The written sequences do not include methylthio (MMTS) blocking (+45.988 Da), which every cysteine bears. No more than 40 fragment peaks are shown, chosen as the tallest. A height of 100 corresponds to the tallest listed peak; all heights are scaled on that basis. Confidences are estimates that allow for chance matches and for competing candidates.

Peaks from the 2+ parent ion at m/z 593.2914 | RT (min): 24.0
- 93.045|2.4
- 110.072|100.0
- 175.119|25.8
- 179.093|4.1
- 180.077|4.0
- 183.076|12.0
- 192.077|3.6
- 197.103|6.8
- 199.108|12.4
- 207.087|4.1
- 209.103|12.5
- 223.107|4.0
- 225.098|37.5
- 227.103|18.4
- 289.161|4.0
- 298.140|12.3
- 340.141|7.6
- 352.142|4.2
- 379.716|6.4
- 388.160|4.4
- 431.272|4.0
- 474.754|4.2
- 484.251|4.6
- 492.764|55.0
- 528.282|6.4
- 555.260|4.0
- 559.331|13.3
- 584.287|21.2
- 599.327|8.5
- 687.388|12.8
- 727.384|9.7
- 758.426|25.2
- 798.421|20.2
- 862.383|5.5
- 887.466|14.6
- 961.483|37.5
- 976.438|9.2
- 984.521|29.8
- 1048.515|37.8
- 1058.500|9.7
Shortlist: {"HSYAQSSHIR": "99%"}
Mods: none; Calculated monoisotopic mass: 1184.5687 Da; Error: -0.4 ppm; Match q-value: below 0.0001; Precursor neutral mass: 1184.568 Da
Peak labels:
m/z 175.119: y1
m/z 599.327: y5
m/z 727.384: y6
m/z 798.421: y7
m/z 961.483: y8
m/z 1048.515: y9
m/z 225.098: b2
m/z 388.160: b3
m/z 207.087: b2-H2O
m/z 197.103: a2
m/z 584.287: p-H2O(2+)
m/z 110.072: H immonium

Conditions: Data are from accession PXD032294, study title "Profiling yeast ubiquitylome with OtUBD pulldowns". The biological material was derived from Saccharomyces cerevisiae. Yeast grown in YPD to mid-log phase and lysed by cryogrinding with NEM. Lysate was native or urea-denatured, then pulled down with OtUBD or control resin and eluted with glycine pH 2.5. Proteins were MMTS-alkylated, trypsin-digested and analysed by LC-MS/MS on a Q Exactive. Conditions of this sample: material: whole cell lysate, affinity pulldown eluate; medium: YPD; time: mid-exponential phase. The proteins underwent trypsin digestion. The experiment used Q Exactive as its mass spectrometer.